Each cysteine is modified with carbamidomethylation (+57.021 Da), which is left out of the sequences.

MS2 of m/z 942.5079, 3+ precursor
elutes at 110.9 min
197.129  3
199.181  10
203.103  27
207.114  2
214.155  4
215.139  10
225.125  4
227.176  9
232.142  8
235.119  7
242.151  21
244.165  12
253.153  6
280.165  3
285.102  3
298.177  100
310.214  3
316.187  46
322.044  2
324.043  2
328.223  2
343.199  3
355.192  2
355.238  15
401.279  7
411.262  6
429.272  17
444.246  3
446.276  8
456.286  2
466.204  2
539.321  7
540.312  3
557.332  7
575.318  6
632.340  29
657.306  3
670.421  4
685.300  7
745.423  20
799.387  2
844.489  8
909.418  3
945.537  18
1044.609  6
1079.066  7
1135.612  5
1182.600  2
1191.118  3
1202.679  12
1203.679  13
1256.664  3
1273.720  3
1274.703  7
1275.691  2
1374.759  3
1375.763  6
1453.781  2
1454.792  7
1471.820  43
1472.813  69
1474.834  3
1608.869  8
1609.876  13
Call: TTLLQLADTLM(ox)HPTAGTVTVLGETLGR - 99%
Matched intensity: 86% | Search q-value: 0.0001
Ion assignments: {"internal TL-H2O": 197.129, "internal LL-CO": 199.181, "b2": 203.103, "internal LQ-CO": 214.155, "internal TL": 215.139, "internal LL": 227.176, "y2": 232.142, "internal HP": 235.119, "internal LQ": 242.151, "internal M(ox)H": 285.102, "b3-H2O": 298.177, "internal TLL-H2O": 310.214, "b3": 316.187, "internal TLL": 328.223, "internal LLQ": 355.238, "a4": 401.279, "b4-H2O": 411.262, "b4": 429.272, "y4": 446.276, "internal TLLQ": 456.286, "b5-H2O": 539.321, "b5-NH3": 540.312, "b5": 557.332, "y5": 575.318, "y6": 632.340, "b6": 670.421, "y7": 745.423, "y8": 844.489, "y9": 945.537, "y10": 1044.609, "y12": 1202.679, "y12 isotope": 1203.679, "y13": 1273.720, "y14": 1374.759, "y15-NH3": 1454.792, "y15": 1471.820, "y15 isotope": 1472.813, "y16": 1608.869, "y16 isotope": 1609.876}

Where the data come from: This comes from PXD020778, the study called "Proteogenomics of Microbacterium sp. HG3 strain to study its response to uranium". The origin of the sample is Microbacterium sp. Experimental condition: strain: HG3. Digestion: trypsin. The instrument in this experiment was Q Exactive HF.